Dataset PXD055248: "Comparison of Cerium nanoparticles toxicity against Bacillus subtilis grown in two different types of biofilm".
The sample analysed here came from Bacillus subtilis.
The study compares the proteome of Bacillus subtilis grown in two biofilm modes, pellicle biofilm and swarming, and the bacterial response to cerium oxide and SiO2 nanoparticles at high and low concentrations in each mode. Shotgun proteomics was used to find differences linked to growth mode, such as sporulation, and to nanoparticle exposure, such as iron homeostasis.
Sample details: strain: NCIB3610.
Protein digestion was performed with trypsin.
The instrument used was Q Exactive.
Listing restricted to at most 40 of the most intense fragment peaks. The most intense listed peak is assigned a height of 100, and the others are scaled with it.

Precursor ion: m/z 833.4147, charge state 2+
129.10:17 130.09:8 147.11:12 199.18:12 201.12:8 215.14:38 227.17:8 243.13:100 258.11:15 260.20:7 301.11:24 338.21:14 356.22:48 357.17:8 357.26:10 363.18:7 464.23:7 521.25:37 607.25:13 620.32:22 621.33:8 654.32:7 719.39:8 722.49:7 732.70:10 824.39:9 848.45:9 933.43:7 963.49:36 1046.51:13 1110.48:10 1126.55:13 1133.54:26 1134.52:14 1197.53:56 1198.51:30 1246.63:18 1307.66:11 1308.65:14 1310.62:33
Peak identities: 147.11 = y_1; 363.18 = y_3; 464.23 = y_4; 521.25 = y_5; 620.32 = y_6; 719.39 = y_7; 848.45 = y_8; 1110.48 = y_10; 1197.53 = y_11; 1310.62 = y_12; 243.13 = b_2; 356.22 = b_3; 1046.51 = b_9; 129.10 = y_1-H2O; 130.09 = y_1-NH3; 338.21 = b_3-H2O; 215.14 = a_2; 824.39 = precursor-H2O++; 199.18 = internal-LI-CO; 201.12 = internal-IS; 227.17 = internal-LI
Peptide call: ELIISM(+15.99)DEVVGTTDK - 99%
Mods: oxidation on M6; Molecular formula: C70H120N16O28S; Bond coverage: 11 of 14; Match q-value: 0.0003; Source protein: Pyruvate kinase (pyk, P80885); Location: 89-103; Measured neutral mass: 1664.815 Da; Residues the ladder does not order: E1-L2, M6-D7, T13-D14